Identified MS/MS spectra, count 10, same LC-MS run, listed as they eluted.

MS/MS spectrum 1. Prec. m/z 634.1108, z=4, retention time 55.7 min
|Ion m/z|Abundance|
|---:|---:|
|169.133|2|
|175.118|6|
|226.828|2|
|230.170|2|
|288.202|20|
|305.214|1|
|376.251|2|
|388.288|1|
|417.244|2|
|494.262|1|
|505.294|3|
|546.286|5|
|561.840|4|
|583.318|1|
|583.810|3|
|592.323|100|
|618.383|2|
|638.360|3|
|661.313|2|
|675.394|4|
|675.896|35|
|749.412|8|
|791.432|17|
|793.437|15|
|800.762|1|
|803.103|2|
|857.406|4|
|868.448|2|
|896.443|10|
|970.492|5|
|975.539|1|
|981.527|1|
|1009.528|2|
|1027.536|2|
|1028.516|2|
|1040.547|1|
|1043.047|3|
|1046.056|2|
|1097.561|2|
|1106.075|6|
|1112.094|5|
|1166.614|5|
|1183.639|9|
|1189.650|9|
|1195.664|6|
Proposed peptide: (tmtpro)-AEQGK(tmtpro)LDPVIGRDEEIR (secure, 99%)
PTMs: a TMTpro tag on the N-terminus and a TMTpro tag on K5
Monoisotopic mass: 2532.4157 Da
Matched intensity: 69%
Bonds covered: 11 of 16
Fragment matches: 175.118 [y1], 288.202 [y2], 417.244 [y3], 546.286 [y4], 661.313 [y5], 494.262 [y8(2+)], 1183.639 [y10], 592.323 [y10(2+)], 376.251 [b1], 505.294 [b2], 561.840 [b5(2+)], 618.383 [b6(2+)], 675.896 [b7(2+)], 749.412 [b15(3+)], 857.406 [y7-NH3], 970.492 [y8-NH3], 1166.614 [y10-NH3], 583.318 [y10-H2O(2+)], 583.810 [y10-NH3(2+)], 638.360 [internal-PVIGRD], 305.214 [cleaved tag]

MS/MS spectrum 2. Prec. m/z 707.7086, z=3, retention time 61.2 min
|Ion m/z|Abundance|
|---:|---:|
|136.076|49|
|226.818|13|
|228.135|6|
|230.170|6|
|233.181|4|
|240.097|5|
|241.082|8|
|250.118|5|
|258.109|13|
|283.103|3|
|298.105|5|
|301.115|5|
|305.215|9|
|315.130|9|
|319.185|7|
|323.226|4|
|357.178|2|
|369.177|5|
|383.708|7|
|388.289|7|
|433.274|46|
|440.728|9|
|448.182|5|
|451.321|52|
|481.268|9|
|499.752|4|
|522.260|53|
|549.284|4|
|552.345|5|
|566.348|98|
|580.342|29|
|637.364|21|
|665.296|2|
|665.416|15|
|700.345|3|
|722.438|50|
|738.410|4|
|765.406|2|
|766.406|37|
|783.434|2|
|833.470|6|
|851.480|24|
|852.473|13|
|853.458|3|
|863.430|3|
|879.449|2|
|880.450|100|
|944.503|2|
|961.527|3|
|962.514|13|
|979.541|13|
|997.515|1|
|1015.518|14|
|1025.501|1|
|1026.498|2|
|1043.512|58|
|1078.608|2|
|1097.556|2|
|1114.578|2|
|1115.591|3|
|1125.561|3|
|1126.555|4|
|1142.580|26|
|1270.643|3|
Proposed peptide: (tmtpro)-QFGENYVQEGVDK(tmtpro) (secure, 99%)
PTMs: a TMTpro tag on the N-terminus and a TMTpro tag on K13
Monoisotopic mass: 2120.1035 Da
Matched intensity: 81%
Bonds covered: 12 of 12
Fragment matches: 451.321 [y1], 566.348 [y2], 665.416 [y3], 722.438 [y4], 851.480 [y5], 979.541 [y6], 1078.608 [y7], 433.274 [b1], 580.342 [b2], 637.364 [b3], 766.406 [b4], 880.450 [b5], 1043.512 [b6], 1142.580 [b7], 1270.643 [b8], 833.470 [y5-H2O], 961.527 [y6-H2O], 962.514 [y6-NH3], 481.268 [y6-H2O(2+)], 863.430 [b5-NH3], 1025.501 [b6-H2O], 1125.561 [b7-NH3], 552.345 [a2], 738.410 [a4], 1015.518 [a6], 228.135 [internal-VQ], 240.097 [internal-QE-H2O], 258.109 [internal-QE], 283.103 [internal-GEN-H2O], 301.115 [internal-GEN], 315.130 [internal-QEG], 357.178 [internal-VQE], 448.182 [internal-FGEN], 136.076 [immonium Y], 305.215 [cleaved tag], 1026.498 [b6-H2O M+1], 1126.555 [b7-NH3 M+1]

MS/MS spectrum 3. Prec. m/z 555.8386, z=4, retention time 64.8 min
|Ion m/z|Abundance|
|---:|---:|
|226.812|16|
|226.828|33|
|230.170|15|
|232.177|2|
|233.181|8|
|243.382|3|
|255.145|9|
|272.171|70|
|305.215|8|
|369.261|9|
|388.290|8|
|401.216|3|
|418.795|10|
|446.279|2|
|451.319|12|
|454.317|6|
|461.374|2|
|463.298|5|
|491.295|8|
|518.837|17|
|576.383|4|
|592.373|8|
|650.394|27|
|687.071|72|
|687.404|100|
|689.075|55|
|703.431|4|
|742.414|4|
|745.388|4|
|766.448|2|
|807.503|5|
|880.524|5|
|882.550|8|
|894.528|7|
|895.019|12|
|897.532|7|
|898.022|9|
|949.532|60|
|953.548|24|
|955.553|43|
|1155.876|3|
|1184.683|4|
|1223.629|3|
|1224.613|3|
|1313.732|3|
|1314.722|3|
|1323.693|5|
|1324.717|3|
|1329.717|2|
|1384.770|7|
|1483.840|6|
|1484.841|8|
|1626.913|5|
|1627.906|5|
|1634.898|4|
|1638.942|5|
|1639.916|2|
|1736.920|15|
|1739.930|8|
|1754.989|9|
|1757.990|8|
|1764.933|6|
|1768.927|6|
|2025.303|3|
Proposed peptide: (tmtpro)-K(tmtpro)VAEFFGK(tmtpro)EPR (secure, 99%)
PTMs: a TMTpro tag on the N-terminus, a TMTpro tag on K1 and a TMTpro tag on K8
Monoisotopic mass: 2219.3248 Da
Matched intensity: 24%
Bonds covered: 7 of 10
Fragment matches: 272.171 [y2], 401.216 [y3], 1184.683 [y7], 1313.732 [y8], 1384.770 [y9], 1483.840 [y10], 742.414 [y10(2+)], 369.261 [b1(2+)], 418.795 [b2(2+)], 454.317 [b3(2+)], 518.837 [b4(2+)], 592.373 [b5(2+)], 650.394 [b9(3+)], 255.145 [y2-NH3], 766.448 [internal-FGK(tmtpro)E], 305.215 [cleaved tag], 1484.841 [y10 M+1]

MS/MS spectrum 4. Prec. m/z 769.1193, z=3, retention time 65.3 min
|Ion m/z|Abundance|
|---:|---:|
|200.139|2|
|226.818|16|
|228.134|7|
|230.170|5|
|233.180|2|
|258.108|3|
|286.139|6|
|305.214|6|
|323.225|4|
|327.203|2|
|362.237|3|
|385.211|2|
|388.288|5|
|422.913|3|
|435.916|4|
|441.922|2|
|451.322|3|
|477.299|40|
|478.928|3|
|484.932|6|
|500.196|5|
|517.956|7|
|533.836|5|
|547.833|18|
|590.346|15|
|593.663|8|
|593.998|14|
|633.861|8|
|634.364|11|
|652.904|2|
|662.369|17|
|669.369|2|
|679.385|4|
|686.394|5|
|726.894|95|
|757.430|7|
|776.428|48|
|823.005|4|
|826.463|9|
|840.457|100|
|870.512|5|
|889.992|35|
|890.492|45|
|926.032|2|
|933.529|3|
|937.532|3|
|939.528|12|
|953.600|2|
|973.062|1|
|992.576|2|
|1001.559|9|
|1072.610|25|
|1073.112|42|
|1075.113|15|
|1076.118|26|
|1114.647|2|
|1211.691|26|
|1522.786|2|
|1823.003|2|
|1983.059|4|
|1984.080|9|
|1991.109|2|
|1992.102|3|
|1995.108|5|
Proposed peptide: (tmtpro)-GYHK(tmtpro)PIMLAGGIGNIR (probable, 90%)
PTMs: a TMTpro tag on the N-terminus and a TMTpro tag on K4
Monoisotopic mass: 2304.3386 Da
Matched intensity: 14%
Bonds covered: 8 of 15
Fragment matches: 686.394 [y7], 757.430 [y8], 870.512 [y9], 1001.559 [y10], 1114.647 [y11], 1211.691 [y12], 362.237 [b1], 662.369 [b3], 547.833 [b4(2+)], 652.904 [b6(2+)], 669.369 [y7-NH3], 634.364 [a3], 305.214 [cleaved tag]

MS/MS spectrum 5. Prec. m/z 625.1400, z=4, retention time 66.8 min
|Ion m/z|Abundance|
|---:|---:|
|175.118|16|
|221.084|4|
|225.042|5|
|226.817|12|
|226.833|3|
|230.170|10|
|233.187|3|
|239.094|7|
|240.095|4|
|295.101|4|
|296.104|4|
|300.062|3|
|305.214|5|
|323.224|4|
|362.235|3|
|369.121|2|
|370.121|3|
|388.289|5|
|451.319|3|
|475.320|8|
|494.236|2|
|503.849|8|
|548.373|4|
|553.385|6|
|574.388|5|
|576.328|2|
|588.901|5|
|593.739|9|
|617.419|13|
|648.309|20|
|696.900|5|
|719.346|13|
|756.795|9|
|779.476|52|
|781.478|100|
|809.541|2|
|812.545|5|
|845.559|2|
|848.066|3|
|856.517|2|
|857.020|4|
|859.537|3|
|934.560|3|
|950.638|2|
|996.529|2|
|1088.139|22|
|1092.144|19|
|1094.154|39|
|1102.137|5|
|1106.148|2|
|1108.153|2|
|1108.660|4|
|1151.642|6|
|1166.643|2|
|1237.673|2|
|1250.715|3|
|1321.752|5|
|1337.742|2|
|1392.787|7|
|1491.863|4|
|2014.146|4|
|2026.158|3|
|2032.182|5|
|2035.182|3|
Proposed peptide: (tmtpro)-GIVK(tmtpro)VAAVK(tmtpro)APGFGDR (secure, 99%)
PTMs: a TMTpro tag on the N-terminus, a TMTpro tag on K4 and a TMTpro tag on K9
Monoisotopic mass: 2496.5362 Da
Matched intensity: 27%
Bonds covered: 12 of 15
Fragment matches: 175.118 [y1], 494.236 [y4], 648.309 [y6], 719.346 [y7], 1151.642 [y8], 576.328 [y8(2+)], 1250.715 [y9], 1321.752 [y10], 1392.787 [y11], 696.900 [y11(2+)], 1491.863 [y12], 362.235 [b1], 475.320 [b2], 574.388 [b3], 503.849 [b4(2+)], 553.385 [b5(2+)], 588.901 [b6(2+)], 593.739 [b9(3+)], 617.419 [b10(3+)], 305.214 [cleaved tag]

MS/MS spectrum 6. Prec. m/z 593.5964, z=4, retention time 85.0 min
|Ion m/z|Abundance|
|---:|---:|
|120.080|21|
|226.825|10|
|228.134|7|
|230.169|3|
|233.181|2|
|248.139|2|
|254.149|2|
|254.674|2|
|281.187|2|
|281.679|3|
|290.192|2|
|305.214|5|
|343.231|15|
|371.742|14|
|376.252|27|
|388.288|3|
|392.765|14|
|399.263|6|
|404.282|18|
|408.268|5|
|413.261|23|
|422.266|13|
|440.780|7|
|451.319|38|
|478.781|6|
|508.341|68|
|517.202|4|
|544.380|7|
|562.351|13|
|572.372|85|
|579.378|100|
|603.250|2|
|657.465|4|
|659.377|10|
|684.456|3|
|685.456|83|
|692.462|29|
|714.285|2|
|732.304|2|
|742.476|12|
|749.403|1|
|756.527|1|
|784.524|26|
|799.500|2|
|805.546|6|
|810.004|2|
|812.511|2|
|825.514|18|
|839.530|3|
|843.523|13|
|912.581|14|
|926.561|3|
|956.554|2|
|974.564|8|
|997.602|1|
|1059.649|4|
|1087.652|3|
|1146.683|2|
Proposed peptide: (tmtpro)-APVIVQFSNGGASFIAGK(tmtpro) (secure, 99%)
PTMs: a TMTpro tag on the N-terminus and a TMTpro tag on K18
Monoisotopic mass: 2370.3557 Da
Matched intensity: 70%
Bonds covered: 14 of 17
Fragment matches: 451.319 [y1], 508.341 [y2], 254.674 [y2(2+)], 579.378 [y3], 290.192 [y3(2+)], 692.462 [y4], 839.530 [y5], 926.561 [y6], 997.602 [y7], 376.252 [b1], 572.372 [b3], 685.456 [b4], 784.524 [b5], 912.581 [b6], 1059.649 [b7], 1146.683 [b8], 562.351 [y3-NH3], 281.679 [y3-NH3(2+)], 544.380 [a3], 657.465 [a4], 756.527 [a5], 228.134 [internal-VQ], 120.080 [immonium F], 305.214 [cleaved tag]

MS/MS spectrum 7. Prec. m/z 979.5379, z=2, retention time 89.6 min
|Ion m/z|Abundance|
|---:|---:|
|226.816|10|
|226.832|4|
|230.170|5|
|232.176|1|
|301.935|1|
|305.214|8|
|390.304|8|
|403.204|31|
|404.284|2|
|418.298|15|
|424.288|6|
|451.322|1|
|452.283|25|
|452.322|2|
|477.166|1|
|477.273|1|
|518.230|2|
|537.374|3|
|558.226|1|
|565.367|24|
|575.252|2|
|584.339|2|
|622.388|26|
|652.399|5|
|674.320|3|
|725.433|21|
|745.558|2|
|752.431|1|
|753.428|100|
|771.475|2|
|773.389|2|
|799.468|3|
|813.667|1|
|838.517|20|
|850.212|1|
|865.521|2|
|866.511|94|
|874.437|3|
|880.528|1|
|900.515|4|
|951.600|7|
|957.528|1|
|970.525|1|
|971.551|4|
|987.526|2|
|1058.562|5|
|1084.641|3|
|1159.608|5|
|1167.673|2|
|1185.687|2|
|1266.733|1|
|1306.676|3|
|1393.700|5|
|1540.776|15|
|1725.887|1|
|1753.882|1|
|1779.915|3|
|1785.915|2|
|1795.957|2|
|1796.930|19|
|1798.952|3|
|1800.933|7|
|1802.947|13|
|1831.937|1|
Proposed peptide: (tmtpro)-IFSFTALTVVGDGNGR (secure, 99%)
PTMs: a TMTpro tag on the N-terminus
Monoisotopic mass: 1957.0594 Da
Matched intensity: 29%
Bonds covered: 12 of 15
Fragment matches: 403.204 [y4], 518.230 [y5], 575.252 [y6], 674.320 [y7], 773.389 [y8], 874.437 [y9], 987.526 [y10], 1058.562 [y11], 1159.608 [y12], 1306.676 [y13], 1393.700 [y14], 1540.776 [y15], 418.298 [b1], 565.367 [b2], 652.399 [b3], 799.468 [b4], 900.515 [b5], 971.551 [b6], 1084.641 [b7], 1185.687 [b8], 558.226 [y6-NH3], 1167.673 [b8-H2O], 1266.733 [b9-H2O], 390.304 [a1], 537.374 [a2], 771.475 [a4], 970.525 [prec-H2O(2+)], 305.214 [cleaved tag]

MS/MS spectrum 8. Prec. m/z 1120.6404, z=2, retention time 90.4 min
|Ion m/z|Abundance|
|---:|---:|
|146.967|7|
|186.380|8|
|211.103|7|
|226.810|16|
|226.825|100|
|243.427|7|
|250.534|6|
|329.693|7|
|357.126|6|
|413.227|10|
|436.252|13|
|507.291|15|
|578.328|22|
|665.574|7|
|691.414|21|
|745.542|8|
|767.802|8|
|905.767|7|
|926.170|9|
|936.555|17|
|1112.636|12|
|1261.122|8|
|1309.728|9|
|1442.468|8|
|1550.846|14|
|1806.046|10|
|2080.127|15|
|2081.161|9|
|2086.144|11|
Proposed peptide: (tmtpro)-MAALIQSGLDLSPIITHR (probable, 90%)
PTMs: a TMTpro tag on the N-terminus
Monoisotopic mass: 2239.2683 Da
Matched intensity: 25%
Bonds covered: 6 of 17
Fragment matches: 413.227 [y3], 936.555 [y8], 436.252 [b1], 507.291 [b2], 578.328 [b3], 691.414 [b4]

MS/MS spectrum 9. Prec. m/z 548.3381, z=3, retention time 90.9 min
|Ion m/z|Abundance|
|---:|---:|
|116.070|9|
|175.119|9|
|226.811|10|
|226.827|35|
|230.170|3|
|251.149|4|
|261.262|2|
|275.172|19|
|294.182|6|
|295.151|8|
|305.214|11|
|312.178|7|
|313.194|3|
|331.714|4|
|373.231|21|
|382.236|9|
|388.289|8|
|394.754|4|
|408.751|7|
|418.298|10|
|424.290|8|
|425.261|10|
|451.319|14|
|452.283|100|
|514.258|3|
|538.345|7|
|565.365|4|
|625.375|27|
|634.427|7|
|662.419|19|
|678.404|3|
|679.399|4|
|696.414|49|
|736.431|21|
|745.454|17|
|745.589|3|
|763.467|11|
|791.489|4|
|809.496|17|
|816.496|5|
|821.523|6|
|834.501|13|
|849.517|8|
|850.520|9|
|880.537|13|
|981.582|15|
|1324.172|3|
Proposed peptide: (tmtpro)-FPITAIASILHR (secure, 99%)
PTMs: a TMTpro tag on the N-terminus
Monoisotopic mass: 1641.9891 Da
Matched intensity: 63%
Bonds covered: 10 of 11
Fragment matches: 175.119 [y1], 312.178 [y2], 425.261 [y3], 538.345 [y4], 625.375 [y5], 313.194 [y5(2+)], 696.414 [y6], 809.496 [y7], 880.537 [y8], 981.582 [y9], 452.283 [b1], 662.419 [b3], 763.467 [b4], 834.501 [b5], 295.151 [y2-NH3], 678.404 [y6-H2O], 791.489 [y7-H2O], 745.454 [b4-H2O], 816.496 [b5-H2O], 424.290 [a1], 634.427 [a3], 251.149 [internal-LH], 305.214 [cleaved tag]

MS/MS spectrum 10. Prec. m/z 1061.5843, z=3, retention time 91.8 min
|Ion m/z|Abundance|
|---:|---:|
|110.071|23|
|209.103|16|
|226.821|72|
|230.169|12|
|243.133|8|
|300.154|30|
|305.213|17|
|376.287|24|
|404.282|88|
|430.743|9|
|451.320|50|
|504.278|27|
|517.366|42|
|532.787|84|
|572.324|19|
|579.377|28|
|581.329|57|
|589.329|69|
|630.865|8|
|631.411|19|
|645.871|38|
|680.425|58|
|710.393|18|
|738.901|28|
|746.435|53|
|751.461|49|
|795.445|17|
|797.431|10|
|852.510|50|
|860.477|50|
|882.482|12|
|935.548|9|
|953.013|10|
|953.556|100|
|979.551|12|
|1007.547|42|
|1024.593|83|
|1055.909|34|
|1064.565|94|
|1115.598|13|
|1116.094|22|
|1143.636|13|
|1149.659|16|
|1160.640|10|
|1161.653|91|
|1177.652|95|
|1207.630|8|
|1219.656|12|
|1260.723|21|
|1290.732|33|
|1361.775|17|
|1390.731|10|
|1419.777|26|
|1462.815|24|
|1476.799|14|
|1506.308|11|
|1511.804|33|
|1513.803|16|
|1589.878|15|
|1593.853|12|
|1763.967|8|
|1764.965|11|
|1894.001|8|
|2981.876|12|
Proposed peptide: (tmtpro)-VINDNFGIIEGLMTTVHATTATQK(tmtpro) (secure, 99%)
PTMs: a TMTpro tag on the N-terminus and a TMTpro tag on K24
Monoisotopic mass: 3181.7302 Da
Matched intensity: 75%
Bonds covered: 23 of 23
Fragment matches: 451.320 [y1], 579.377 [y2], 680.425 [y3], 751.461 [y4], 852.510 [y5], 953.556 [y6], 1024.593 [y7], 1161.653 [y8], 581.329 [y8(2+)], 1260.723 [y9], 630.865 [y9(2+)], 1361.775 [y10], 1462.815 [y11], 1593.853 [y12], 797.431 [y12(2+)], 1763.967 [y14], 882.482 [y14(2+)], 404.282 [b1], 517.366 [b2], 631.411 [b3], 746.435 [b4], 860.477 [b5], 1007.547 [b6], 1064.565 [b7], 1177.652 [b8], 1290.732 [b9], 1419.777 [b10], 1476.799 [b11], 1589.878 [b12], 1115.598 [b18(2+)], 935.548 [y6-H2O], 1143.636 [y8-H2O], 572.324 [y8-H2O(2+)], 1207.630 [b20-H2O(2+)], 376.287 [a1], 979.551 [a6], 1149.659 [a8], 1055.909 [prec-NH3(3+)], 209.103 [internal-HA], 243.133 [internal-IE], 300.154 [internal-IEG], 110.071 [immonium H], 305.213 [cleaved tag], 1116.094 [b18(2+) M+1], 1764.965 [y14 M+1]

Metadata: The proteins were cleaved with trypsin. Instrument = Orbitrap Fusion Lumos.